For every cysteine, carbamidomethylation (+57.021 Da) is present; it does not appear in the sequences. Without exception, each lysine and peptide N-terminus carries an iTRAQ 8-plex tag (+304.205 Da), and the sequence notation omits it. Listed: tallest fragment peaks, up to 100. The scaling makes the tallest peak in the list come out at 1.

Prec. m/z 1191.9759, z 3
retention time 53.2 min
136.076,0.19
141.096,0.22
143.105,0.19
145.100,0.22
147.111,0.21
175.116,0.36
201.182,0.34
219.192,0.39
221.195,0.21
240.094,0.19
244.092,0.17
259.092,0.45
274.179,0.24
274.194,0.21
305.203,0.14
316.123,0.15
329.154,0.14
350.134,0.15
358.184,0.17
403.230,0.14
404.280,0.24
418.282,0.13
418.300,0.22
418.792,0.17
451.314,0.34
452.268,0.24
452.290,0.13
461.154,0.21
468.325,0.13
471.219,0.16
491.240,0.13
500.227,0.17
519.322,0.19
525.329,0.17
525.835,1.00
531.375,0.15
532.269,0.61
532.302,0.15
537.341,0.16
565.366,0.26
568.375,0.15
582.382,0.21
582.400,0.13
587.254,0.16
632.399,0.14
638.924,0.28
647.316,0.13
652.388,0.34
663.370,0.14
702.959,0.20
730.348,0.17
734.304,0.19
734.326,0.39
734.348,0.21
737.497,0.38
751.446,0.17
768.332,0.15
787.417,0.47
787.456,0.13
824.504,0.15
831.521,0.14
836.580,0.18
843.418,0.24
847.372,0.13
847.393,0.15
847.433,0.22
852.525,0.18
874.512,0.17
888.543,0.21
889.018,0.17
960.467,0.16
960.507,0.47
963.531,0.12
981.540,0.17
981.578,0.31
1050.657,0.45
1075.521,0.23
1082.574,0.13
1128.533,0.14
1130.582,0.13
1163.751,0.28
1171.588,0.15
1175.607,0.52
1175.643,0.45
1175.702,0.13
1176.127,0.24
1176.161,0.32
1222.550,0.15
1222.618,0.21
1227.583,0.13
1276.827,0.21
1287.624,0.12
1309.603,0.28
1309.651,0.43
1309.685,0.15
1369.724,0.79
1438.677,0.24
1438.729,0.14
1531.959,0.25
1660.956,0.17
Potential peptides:
  KVVDILQQENVNFESFDILSDEEVR (prob. 0.99)
Formula: C144[13C]14H253N39[15N]2O52 | Monoisotopic mass: 3572.8824 Da | Bonds covered: 17 of 24 | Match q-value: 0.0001 | Protein's organism: Arachis hypogaea | Stretches of unproven order: K1-V2, Q8-E9, V11-F13, S20-D21, E23-V24
Interpreted peaks:
175.116 → y1
403.230 → y3
532.269 → y4
734.326 → y6
960.507 → y8
1075.521 → y9
1222.618 → y10
1309.651 → y11
1438.677 → y12
836.580 → b2
418.792 → b2 2+
468.325 → b3 2+
1050.657 → b4
525.835 → b4 2+
1163.751 → b5
582.382 → b5 2+
1276.827 → b6
638.924 → b6 2+
702.959 → b7 2+
831.521 → b9 2+
888.543 → b10 2+
350.134 → int(SFD)
471.219 → int(QENV)

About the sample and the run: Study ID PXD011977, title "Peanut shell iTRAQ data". Source organism: Arachis hypogaea. The sample: run type: fraction series; material: shell; extract: high-pH reversed-phase peptide fraction; itraq channels: mixed treatment conditions. Protease used: trypsin. The instrument was TripleTOF 5600.